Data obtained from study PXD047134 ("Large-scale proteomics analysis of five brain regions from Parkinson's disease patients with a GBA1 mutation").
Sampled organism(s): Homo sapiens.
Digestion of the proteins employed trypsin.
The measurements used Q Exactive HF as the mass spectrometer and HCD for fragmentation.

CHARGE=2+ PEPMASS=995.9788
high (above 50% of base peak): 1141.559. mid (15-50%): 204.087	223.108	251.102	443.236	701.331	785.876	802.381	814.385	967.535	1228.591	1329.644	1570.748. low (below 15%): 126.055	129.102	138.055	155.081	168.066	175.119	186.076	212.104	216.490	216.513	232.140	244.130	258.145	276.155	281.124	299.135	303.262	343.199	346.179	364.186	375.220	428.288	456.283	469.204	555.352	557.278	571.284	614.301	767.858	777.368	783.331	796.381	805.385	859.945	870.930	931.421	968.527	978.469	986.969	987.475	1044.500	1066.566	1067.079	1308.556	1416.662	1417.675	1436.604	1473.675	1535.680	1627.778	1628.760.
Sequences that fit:
1. SYLGPGSTSPLETSGNPNGR 0.99
Monoisotopic mass: 1989.9392 Da; Precursor mass error: +1.9 ppm; Explained intensity: 69%; Bond coverage: 17 of 19; Protein match: Sodium-dependent neutral amino acid transporter SLC6A17 (SLC6A17, Q9H1V8); Measured neutral mass: 1989.943 Da
Interpreted peaks: internal-GP 155.081, y1 175.119, internal-NP 212.104, a2 223.108, y2 232.140, b2 251.102, internal-GPGS 299.135, y3 346.179, b3 364.186, y4 443.236, y5 557.278, y11++ 571.284, y6 614.301, y7 701.331, y16-NH3++ 777.368, y16++ 785.876, y8 802.381, y17-H2O++ 805.385, y17++ 814.385, y18++ 870.930, y9 931.421, prec-H2O++ 986.969, prec-H2O++ iso1 987.475, y10 1044.500, y11 1141.559, y12 1228.591, y13 1329.644, y14 1416.662, y14 iso1 1417.675, y16 1570.748, y17 1627.778